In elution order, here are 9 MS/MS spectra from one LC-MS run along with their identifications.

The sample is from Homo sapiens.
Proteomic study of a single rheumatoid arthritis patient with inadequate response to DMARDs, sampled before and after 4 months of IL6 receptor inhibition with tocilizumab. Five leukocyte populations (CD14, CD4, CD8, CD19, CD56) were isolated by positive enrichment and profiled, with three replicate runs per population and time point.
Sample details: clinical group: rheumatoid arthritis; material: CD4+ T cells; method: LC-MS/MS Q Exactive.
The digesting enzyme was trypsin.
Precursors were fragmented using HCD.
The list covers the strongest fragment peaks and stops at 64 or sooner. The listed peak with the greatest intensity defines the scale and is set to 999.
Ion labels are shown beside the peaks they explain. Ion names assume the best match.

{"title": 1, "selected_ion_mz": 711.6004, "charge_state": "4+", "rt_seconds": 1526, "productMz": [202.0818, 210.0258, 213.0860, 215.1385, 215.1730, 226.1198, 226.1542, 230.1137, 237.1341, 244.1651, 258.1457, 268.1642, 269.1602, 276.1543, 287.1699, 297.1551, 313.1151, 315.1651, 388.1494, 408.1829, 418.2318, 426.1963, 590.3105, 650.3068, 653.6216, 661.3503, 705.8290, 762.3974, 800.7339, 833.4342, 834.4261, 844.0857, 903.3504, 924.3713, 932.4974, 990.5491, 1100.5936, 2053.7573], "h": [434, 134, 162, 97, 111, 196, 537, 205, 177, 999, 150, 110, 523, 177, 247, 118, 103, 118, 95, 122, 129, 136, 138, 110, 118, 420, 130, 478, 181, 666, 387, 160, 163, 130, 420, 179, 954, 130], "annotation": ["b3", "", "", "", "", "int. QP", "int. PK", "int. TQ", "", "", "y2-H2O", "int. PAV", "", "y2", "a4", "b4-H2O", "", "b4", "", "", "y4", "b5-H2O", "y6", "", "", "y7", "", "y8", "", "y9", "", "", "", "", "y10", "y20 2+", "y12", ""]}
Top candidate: GGSLESDGC[+57.0215]PKEPAKTQPAVATAATAAEK isolated at M+1, 90%
Chemical formula: C118H196N34O45S
Explained intensity: 59%

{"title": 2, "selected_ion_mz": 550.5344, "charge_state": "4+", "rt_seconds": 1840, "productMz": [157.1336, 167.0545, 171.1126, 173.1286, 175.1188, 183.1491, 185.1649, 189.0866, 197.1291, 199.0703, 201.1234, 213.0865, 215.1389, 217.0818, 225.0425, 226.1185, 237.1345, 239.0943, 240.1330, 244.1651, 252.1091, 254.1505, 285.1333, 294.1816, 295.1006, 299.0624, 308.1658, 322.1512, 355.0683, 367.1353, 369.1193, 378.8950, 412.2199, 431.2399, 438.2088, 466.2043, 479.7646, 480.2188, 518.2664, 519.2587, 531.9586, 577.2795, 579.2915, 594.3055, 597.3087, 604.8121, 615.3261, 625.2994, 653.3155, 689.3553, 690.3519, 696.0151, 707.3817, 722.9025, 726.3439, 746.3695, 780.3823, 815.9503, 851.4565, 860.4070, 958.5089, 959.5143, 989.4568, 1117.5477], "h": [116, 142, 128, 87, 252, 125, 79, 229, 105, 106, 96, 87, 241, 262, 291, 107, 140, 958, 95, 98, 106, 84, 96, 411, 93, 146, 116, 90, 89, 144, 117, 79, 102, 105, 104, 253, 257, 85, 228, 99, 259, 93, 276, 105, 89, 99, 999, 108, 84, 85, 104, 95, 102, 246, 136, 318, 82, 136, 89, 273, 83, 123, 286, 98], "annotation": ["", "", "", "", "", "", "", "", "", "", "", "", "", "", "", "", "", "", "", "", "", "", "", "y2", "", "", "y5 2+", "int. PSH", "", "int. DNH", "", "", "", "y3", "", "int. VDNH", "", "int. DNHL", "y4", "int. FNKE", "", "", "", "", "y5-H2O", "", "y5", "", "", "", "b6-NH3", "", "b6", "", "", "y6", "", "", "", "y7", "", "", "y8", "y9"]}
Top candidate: IKVDNHLFNKENMPSHFK isolated at M+1, 90%
Chemical formula: C99H152N28O27S
Explained intensity: 35%

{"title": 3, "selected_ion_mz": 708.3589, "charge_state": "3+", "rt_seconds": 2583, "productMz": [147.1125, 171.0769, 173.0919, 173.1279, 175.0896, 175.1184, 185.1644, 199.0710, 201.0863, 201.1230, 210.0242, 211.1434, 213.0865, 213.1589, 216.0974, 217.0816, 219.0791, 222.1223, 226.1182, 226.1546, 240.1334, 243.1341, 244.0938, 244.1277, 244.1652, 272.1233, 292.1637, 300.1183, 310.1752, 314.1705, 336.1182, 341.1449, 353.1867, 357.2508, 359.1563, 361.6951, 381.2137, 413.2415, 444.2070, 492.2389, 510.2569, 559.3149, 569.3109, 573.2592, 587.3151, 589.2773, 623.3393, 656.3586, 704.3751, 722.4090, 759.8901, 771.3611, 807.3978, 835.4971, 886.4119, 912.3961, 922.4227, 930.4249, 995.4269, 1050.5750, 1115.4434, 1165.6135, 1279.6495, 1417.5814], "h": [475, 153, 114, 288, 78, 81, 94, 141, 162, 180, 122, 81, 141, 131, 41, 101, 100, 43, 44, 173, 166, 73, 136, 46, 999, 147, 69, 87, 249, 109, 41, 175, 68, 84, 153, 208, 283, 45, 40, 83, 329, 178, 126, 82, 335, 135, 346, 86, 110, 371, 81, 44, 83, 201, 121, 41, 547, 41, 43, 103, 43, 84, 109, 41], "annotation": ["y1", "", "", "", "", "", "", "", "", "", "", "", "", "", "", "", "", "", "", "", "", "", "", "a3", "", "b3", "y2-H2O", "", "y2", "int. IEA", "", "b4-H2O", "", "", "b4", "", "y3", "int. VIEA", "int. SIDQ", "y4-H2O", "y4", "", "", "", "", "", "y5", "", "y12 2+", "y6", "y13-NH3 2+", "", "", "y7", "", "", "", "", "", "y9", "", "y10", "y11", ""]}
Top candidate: AAESIDQKNDSQLVIEAYK isolated at M+1, 90%
Chemical formula: C91H148N24O34
Explained intensity: 37%

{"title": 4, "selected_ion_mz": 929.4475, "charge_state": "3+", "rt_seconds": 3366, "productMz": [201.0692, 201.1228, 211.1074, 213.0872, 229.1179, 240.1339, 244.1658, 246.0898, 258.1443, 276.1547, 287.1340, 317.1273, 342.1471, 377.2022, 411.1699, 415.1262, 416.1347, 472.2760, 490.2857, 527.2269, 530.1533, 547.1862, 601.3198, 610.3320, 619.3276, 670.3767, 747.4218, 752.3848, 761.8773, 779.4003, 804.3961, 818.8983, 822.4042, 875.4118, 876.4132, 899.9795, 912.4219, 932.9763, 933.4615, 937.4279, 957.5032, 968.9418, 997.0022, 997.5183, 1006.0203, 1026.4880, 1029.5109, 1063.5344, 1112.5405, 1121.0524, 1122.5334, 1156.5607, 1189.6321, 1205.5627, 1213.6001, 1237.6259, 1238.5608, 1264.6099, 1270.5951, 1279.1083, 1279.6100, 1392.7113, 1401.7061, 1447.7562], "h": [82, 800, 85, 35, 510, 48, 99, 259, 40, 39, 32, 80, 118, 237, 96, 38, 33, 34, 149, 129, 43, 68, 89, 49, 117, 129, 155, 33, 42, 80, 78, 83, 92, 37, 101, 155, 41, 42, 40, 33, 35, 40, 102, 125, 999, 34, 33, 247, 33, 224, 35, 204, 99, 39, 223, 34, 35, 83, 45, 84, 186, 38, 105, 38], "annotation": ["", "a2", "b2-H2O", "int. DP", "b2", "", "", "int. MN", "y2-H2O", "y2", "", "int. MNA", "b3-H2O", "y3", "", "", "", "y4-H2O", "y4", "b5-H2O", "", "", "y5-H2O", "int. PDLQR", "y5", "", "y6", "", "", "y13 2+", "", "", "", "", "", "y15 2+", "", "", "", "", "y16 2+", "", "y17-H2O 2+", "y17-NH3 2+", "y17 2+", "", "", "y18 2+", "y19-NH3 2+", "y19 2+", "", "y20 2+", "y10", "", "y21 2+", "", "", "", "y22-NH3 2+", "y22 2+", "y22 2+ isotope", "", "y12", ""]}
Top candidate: EVMNADDPDLQRPDEEAIKEITEK isolated at M+1, 90%
Chemical formula: C116H189N31O46S
Explained intensity: 78%

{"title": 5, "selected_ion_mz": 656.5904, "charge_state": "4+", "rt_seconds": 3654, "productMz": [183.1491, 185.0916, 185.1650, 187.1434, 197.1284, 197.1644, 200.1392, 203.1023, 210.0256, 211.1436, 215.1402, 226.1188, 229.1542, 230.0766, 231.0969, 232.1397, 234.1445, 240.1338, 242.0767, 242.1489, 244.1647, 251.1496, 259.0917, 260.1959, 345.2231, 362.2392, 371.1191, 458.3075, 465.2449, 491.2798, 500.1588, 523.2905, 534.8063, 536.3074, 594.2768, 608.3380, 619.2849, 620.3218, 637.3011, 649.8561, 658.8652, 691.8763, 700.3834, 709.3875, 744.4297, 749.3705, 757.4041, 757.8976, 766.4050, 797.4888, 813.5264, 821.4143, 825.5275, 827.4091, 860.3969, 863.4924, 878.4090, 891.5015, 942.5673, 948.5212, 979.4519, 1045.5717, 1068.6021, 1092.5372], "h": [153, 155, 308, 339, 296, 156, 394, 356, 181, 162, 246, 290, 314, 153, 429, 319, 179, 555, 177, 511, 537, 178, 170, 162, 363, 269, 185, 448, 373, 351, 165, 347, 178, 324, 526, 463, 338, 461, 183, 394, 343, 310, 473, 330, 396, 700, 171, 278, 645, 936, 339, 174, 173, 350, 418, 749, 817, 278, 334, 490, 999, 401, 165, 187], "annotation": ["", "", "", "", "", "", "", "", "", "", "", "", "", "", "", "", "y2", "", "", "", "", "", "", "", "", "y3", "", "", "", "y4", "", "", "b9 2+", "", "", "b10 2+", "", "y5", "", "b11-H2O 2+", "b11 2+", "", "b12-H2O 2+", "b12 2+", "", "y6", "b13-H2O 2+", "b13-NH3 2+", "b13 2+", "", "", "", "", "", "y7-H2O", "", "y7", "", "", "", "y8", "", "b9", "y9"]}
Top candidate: KLLEDRIAEFTTNLTEEEEKSK, 99%
Chemical formula: C113H187N29O42
Precursor mass error: -2.4 ppm
Explained intensity: 35%

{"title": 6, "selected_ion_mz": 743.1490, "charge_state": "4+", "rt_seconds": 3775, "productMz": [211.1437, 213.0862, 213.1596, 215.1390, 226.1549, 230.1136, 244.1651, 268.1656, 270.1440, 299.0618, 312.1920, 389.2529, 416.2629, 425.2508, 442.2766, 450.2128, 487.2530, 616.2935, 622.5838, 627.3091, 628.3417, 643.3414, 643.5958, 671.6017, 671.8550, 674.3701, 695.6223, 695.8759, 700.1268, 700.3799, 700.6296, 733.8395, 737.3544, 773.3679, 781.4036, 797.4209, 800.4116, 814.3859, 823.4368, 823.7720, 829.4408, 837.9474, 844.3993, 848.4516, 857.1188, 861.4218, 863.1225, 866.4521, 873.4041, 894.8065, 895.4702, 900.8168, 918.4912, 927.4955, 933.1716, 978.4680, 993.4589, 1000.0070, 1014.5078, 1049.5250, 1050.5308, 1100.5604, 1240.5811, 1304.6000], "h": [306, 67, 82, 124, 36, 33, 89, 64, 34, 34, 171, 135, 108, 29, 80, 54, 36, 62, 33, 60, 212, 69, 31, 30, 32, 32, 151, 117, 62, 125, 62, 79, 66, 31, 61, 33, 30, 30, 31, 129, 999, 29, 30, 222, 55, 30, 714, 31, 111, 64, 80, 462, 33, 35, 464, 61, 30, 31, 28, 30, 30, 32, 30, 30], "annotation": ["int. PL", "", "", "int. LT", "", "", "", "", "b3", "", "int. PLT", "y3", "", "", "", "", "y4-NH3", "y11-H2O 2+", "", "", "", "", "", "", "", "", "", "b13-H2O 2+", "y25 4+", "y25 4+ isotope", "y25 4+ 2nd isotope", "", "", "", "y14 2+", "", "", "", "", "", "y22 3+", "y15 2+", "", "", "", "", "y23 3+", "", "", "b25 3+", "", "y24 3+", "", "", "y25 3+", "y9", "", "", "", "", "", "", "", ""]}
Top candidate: TAPLTPTSREQILAKIRDWGSGSDTLR, 90%
Chemical formula: C128H213N39O42
Precursor mass error: -2.1 ppm
Explained intensity: 61%

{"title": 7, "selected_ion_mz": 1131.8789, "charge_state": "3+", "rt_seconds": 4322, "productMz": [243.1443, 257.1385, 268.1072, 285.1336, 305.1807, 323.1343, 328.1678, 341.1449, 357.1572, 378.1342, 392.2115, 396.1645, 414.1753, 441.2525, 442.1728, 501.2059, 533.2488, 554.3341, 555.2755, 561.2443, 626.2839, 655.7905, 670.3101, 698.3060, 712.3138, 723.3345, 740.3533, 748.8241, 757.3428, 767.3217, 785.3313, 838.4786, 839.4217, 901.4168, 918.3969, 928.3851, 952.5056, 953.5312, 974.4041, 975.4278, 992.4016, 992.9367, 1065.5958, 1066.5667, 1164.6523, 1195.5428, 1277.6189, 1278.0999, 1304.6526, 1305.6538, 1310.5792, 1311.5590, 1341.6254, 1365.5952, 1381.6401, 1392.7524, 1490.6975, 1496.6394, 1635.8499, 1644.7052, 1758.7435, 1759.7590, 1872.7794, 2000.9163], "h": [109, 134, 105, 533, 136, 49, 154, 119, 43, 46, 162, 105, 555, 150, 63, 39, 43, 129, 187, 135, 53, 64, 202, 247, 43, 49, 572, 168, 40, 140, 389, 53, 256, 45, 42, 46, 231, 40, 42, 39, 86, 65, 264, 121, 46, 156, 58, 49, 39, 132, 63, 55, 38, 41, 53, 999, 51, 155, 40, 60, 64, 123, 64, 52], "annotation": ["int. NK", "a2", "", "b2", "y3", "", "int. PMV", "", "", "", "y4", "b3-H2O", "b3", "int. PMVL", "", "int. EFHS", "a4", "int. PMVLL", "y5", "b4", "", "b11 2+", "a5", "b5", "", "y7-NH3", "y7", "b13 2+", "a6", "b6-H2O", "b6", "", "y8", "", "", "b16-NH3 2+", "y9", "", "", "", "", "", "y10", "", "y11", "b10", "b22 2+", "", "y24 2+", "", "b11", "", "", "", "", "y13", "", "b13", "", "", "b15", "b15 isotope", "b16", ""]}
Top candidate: FHEFHSPALEDADFDNKPMVLLVGQYSTGK isolated at M+1, 90%
Chemical formula: C154H226N38O47S
Explained intensity: 81%

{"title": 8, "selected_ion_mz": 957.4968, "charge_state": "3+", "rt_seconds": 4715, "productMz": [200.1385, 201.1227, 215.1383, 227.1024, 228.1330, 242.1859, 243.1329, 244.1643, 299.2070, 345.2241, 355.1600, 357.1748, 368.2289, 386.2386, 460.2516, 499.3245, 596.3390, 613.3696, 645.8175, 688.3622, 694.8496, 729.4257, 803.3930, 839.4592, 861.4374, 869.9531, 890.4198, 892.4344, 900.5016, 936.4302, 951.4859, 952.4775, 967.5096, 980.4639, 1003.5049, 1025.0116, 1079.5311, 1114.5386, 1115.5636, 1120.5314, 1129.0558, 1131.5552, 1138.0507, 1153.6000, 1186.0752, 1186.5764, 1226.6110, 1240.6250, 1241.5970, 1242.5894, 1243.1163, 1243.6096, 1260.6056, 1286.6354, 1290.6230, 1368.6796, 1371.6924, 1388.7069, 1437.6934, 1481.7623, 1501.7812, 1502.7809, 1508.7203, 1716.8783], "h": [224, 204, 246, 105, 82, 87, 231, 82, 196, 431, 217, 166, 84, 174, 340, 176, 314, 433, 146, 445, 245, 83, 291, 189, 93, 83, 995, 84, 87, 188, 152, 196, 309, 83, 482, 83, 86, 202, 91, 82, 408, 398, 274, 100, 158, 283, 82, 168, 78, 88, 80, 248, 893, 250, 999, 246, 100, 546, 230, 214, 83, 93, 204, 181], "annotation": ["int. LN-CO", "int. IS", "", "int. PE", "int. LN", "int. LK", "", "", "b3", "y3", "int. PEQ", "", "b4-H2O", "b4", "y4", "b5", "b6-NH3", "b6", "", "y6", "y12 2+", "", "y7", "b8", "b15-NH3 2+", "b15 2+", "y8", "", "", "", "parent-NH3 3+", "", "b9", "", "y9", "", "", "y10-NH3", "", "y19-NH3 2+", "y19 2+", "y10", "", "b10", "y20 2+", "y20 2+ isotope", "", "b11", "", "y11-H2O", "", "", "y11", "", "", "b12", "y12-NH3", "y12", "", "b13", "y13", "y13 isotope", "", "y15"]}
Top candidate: KGISLNPEQWSQLKEQISDIDDAVR isolated at M+1, 90%
Chemical formula: C124H201N35O43
Explained intensity: 71%

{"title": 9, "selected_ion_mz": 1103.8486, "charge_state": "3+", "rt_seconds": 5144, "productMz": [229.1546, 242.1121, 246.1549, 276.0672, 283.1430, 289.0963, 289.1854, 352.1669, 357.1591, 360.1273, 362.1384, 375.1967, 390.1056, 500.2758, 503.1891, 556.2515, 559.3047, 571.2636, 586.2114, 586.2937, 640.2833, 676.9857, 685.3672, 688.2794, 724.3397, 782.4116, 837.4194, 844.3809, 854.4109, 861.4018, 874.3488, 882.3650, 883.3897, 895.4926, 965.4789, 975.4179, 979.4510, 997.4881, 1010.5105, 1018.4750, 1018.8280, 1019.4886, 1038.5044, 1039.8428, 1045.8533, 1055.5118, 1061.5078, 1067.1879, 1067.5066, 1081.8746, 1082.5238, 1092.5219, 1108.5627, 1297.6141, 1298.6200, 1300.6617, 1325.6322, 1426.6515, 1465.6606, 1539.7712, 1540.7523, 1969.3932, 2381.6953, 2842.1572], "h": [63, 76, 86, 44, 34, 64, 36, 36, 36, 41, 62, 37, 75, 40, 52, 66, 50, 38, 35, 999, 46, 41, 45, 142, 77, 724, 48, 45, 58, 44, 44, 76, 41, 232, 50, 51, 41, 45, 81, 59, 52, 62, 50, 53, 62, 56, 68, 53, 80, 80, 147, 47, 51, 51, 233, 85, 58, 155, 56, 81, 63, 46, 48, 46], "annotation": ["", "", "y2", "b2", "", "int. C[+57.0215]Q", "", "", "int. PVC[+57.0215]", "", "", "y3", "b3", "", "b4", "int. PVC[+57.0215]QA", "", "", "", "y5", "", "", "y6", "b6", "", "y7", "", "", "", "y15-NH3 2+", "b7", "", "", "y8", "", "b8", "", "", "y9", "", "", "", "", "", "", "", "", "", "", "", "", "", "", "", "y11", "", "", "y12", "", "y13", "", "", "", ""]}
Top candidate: C[+57.0215]DNLGQWTAPAPVC[+57.0215]QALQC[+57.0215]QDLPVPNEAR isolated at M+1, 90%
Chemical formula: C139H218N42O46S3
Explained intensity: 57%